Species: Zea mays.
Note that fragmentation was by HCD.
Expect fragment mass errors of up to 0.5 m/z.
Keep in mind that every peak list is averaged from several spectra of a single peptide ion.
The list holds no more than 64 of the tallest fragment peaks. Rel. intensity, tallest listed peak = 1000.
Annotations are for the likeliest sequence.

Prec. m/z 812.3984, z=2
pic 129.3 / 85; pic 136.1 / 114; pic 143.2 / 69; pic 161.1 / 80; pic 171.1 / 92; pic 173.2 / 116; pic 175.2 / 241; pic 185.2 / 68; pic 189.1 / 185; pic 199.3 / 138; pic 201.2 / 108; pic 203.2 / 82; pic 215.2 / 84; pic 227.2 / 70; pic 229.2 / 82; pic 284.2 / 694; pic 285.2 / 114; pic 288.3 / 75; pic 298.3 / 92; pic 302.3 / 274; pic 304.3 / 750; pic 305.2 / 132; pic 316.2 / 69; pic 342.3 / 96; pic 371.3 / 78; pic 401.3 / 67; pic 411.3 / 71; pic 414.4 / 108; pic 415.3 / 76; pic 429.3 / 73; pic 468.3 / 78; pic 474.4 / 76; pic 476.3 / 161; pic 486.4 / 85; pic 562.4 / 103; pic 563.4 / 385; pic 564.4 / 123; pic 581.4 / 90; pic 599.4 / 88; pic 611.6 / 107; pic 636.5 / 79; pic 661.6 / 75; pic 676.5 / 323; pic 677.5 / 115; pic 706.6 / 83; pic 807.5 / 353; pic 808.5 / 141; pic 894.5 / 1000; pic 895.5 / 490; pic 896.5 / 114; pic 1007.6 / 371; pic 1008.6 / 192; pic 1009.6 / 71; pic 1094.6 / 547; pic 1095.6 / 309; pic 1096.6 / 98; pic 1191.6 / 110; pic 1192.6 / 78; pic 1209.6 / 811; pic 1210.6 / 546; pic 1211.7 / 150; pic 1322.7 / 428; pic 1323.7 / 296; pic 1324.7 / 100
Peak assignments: 894.5 = y8; 1209.6 = y11; 304.3 = y2; 284.2 = b3-H2O; 1094.6 = y10; 1210.6 = y11 isotope; 895.5 = y8 isotope; 1322.7 = y12; 563.4 = y5; 1007.6 = y9; 807.5 = y7; 676.5 = y6; 1095.6 = y10 isotope; 1323.7 = y12 isotope; 302.3 = b3; 175.2 = y1; 1008.6 = y9 isotope; 189.1 = b2; 476.3 = y4; 808.5 = y7 isotope; 564.4 = y5 isotope; 677.5 = y6 isotope; 1191.6 = y11-H2O; 171.1 = b2-H2O; 599.4 = b6-H2O; 161.1 = a2; 415.3 = b4; 401.3 = y3-H2O
Proposed peptide: TSIIDSLSMLSGDER, 99%
Chemical formula: C66H114N18O27S; Bond coverage: 12 of 14; Order not shown by the fragments: T1-S2, G12-D13